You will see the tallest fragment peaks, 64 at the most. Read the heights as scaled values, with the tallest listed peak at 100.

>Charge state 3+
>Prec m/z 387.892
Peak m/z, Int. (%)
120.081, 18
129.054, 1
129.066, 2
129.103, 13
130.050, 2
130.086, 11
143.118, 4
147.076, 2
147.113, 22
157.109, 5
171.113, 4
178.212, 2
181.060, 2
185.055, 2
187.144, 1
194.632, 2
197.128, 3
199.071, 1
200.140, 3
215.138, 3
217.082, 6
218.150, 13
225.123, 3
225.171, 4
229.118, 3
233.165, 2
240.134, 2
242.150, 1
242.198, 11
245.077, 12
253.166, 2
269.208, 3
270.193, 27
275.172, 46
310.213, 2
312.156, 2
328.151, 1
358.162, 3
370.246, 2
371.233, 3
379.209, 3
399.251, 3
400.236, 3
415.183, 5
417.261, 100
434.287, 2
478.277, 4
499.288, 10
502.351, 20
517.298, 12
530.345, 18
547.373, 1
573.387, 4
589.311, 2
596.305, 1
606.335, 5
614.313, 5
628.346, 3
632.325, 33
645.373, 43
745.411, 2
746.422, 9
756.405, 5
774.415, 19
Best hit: RIFIDELGAK
ID confidence: very strong
Chemical formula: C53H88N14O15; Calculated mass: 1160.6554 Da; Matched intensity: 88%; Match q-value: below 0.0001; Source protein: phosphoglucomutase (alpha-D-glucose-1,6-bisphosphate-dependent) (LOC113503659, A0A7E5WL71); Protein's organism: Trichoplusia ni; Measured neutral mass: 1160.654 Da
Peaks accounted for:
120.081,immonium F
129.066,int GA
129.103,y_1-H2O
130.086,y_1-NH3
143.118,int LG-CO
147.113,y_1
171.113,int LG
194.632,y_4++
200.140,y_2-H2O
217.082,int DE-CO
218.150,y_2
229.118,int ID
242.150,int LGA
242.198,a_2
245.077,int DE
253.166,b_2-NH3
270.193,b_2
275.172,y_3
358.162,int IDE
370.246,y_4-H2O
371.233,y_4-NH3
399.251,b_3-H2O
400.236,b_3-NH3
415.183,int DELG
417.261,b_3
499.288,y_5-H2O
502.351,a_4
517.298,y_5
530.345,b_4
614.313,y_6-H2O
628.346,b_5-NH3
632.325,y_6
645.373,b_5
745.411,y_7
746.422,a_6
756.405,b_6-H2O
774.415,b_6

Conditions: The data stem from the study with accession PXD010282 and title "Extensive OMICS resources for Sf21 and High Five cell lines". Species in the dataset: Spodoptera frugiperda and Trichoplusia ni. Sample details: strain: High Five; material: cells; extract: tryptic peptides, high pH reversed-phase prefractionated; method: MaxQuant Andromeda peak list, HCD FTMS. Proteins were cut into peptides with trypsin. Peaks come from MaxQuant's processed lists, in which most multiply charged fragments are given as 1+.